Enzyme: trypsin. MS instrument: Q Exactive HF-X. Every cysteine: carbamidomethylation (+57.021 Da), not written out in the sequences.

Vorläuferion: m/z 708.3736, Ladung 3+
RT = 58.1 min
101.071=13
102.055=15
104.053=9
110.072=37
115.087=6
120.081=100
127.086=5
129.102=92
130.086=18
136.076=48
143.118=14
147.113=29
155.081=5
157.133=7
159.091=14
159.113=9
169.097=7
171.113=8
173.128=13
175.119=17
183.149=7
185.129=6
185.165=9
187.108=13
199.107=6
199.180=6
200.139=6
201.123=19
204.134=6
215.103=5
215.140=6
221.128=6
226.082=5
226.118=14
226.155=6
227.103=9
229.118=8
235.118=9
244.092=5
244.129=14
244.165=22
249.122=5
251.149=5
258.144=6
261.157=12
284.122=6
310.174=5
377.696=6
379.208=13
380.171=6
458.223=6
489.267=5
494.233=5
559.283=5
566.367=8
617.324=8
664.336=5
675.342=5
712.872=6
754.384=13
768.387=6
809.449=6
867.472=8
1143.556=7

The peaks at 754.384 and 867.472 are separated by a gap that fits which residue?
The residue mass of leucine or isoleucine (L/I) is 113.084, which matches the gap of 113.088.

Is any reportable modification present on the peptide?
No, there is none to report.

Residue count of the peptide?
Length: 18 residues.

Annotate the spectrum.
[(147.113, "y1"), (261.157, "y2"), (489.267, "y4"), (617.324, "y5"), (754.384, "y6"), (377.696, "y6²⁺"), (867.472, "y7"), (712.872, "y12²⁺"), (215.103, "b2"), (458.223, "b4"), (1143.556, "b10"), (129.102, "y1-H2O"), (130.086, "y1-NH3"), (244.129, "y2-NH3"), (768.387, "b7-H2O"), (187.108, "a2"), (379.208, "int. LHQ"), (494.233, "int. HQVE"), (101.071, "Q immonium"), (102.055, "E immonium"), (110.072, "H immonium")]

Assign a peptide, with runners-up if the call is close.
VDKDLQSLEDILHQVENK
ID confidence: 99%
Not ruled out: none close

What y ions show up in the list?
y1, y2, y4, y5, y6, y7 and y12.

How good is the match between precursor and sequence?
We calculate m/z 708.3708, so the error is +3.9 ppm.